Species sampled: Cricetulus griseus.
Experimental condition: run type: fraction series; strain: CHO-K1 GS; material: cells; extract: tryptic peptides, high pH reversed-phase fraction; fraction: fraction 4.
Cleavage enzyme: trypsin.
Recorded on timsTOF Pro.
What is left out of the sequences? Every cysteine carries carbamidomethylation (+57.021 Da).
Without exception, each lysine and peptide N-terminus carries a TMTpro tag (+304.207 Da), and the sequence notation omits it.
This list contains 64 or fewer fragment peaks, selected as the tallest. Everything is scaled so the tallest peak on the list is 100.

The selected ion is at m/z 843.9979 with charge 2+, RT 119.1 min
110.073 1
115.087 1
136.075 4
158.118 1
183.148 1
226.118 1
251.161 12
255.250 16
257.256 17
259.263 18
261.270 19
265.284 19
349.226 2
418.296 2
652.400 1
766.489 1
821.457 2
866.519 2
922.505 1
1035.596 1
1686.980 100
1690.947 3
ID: IAYLTPLPQPNR [90%]
Mods: only the fixed ones | Explained intensity: 50% | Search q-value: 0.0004 | Neutral mass: 1685.981 Da
Peaks accounted for:
1686.980 → p+
136.075 → imm Y
821.457 → y7+
866.519 → b5+
418.296 → b1+
652.400 → b3+
1035.596 → y9+
922.505 → y8+